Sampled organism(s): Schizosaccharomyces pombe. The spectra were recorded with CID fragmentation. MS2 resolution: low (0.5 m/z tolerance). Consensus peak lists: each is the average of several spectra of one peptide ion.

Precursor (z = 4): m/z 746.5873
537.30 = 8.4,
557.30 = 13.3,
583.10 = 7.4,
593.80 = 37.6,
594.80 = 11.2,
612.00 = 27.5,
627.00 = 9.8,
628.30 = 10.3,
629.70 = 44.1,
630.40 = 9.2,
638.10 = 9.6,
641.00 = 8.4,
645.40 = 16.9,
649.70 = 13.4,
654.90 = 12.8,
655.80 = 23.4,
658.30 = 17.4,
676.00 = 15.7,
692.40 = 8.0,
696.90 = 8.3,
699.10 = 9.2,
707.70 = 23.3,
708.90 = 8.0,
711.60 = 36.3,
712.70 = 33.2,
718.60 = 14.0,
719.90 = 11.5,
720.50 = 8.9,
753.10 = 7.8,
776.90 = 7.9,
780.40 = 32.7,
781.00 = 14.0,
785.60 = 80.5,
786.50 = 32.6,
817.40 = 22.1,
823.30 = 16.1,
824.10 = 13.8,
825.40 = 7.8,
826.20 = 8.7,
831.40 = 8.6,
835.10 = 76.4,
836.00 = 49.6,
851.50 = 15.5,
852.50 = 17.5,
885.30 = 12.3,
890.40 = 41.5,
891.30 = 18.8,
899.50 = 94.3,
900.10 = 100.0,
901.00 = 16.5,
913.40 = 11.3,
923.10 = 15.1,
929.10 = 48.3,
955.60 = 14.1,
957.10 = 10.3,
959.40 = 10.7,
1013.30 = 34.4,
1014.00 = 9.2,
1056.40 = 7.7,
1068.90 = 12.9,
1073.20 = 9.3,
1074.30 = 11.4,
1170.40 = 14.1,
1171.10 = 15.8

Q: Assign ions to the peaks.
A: 913.40: y8, 583.10: y10++, 785.60: y14++, 835.10: y15++, 899.50: y16++, 1013.30: y18++, 1170.40: y20++, 780.40: y20+++, 645.40: b6, 831.40: b7, 959.40: b8, 628.30: b6-NH3, 1056.40: b9-NH3, 890.40: y23+++ or y16-H2O++

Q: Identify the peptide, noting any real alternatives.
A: {"VTNDSQWQNIEVIFSGHDC[Carbamidomethyl]PGEGEHK": "99%"}

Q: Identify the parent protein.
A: 5'-3' exoribonuclease 1 (exo2, P40383), residues 154 to 179.

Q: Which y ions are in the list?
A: y8, y10, y14, y15, y16, y18 and y20.

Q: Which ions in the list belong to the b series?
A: b6, b7 and b8.

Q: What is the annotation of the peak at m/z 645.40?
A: That peak, m/z 645.40, is b6: the first 6 residues (VTNDSQ), charge 1+.